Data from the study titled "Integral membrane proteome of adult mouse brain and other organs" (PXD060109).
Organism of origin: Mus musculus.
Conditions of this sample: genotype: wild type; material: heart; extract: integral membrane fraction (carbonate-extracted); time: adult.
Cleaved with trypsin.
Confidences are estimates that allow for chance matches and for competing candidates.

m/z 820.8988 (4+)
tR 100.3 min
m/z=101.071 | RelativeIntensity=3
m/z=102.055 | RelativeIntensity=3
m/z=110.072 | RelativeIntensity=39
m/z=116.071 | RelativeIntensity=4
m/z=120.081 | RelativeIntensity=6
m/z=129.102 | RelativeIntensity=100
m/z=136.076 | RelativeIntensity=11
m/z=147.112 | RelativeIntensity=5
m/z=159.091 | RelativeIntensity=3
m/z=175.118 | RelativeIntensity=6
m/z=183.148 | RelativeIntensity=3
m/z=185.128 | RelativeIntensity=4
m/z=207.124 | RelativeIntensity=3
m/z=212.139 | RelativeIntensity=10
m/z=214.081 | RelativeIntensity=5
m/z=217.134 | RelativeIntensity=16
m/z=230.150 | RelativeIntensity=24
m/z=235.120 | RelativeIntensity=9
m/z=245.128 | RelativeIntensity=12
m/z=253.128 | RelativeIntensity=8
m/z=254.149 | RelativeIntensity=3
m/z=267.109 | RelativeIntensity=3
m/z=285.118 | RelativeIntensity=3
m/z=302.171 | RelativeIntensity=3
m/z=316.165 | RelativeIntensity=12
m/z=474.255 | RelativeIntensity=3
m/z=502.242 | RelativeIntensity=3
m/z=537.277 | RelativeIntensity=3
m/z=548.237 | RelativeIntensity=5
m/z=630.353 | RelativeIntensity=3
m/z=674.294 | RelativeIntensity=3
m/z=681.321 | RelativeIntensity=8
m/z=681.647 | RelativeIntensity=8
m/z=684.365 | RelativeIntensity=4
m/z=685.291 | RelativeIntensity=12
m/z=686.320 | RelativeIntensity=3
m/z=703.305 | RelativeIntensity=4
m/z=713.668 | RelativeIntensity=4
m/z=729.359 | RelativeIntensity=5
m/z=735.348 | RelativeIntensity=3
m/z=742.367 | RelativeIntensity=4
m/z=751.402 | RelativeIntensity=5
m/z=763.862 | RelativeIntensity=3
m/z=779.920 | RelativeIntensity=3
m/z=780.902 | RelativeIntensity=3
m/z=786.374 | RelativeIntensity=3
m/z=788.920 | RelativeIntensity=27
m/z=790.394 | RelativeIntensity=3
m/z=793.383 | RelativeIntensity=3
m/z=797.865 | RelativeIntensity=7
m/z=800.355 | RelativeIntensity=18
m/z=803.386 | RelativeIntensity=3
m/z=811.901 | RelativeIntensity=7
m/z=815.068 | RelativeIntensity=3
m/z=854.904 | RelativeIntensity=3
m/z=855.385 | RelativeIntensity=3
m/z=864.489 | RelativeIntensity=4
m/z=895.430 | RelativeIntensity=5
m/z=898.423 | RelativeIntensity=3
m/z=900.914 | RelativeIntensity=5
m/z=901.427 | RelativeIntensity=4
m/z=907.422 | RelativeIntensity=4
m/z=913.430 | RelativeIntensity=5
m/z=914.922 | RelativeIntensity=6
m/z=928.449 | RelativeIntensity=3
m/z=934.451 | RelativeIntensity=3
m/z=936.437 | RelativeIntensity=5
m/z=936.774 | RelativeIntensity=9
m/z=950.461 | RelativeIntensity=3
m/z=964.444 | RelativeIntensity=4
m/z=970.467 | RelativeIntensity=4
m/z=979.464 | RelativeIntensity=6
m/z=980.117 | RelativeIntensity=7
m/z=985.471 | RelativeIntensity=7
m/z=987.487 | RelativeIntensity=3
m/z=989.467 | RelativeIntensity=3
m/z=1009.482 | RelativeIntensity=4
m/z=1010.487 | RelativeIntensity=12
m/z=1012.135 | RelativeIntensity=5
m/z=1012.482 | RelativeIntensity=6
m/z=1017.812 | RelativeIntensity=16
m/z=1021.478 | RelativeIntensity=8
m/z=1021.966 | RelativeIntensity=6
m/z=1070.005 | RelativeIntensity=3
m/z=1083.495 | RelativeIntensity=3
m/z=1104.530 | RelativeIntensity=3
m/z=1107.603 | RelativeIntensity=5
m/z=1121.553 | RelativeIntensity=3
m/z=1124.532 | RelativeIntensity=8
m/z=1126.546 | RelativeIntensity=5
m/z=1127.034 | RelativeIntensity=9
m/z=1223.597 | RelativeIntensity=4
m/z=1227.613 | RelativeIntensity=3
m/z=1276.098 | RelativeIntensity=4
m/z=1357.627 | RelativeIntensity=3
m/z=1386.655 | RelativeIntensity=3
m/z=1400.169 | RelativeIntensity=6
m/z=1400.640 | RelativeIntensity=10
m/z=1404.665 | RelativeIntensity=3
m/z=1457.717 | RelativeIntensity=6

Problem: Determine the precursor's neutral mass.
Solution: It comes to 3279.566 Da, via (m/z − 1.00728) × 4.

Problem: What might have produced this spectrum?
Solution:
1. TKPFAWGDGNHTLFHNPHVNPLPTGYEHP 0.99

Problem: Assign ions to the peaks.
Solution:
116.071  y1
253.128  y2
703.305  y6
800.355  y7
913.430  y8
1010.487  y9
1124.532  y10
1223.597  y11
1457.717  y13
729.359  y13 2+
786.374  y14 2+
854.904  y15 2+
928.449  y16 2+
793.383  y21 3+
936.437  y25 3+
985.471  y26 3+
1017.812  y27 3+
230.150  b2
235.120  y2-H2O
685.291  y6-H2O
895.430  y8-H2O
212.139  b2-H2O
1070.005  b19-H2O 2+
1127.034  b20-H2O 2+
316.165  int(PFA)
502.242  int(PFAW)
548.237  int(PTGYE)
674.294  int(PFAWGD)
102.055  Imm-E
110.072  Imm-H
120.081  Imm-F
136.076  Imm-Y
159.091  Imm-W
936.774  y25 3+ 13C

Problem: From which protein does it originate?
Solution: Cytochrome c oxidase subunit 6A2, mitochondrial (Cox6a2, P43023), residues 69 to 97.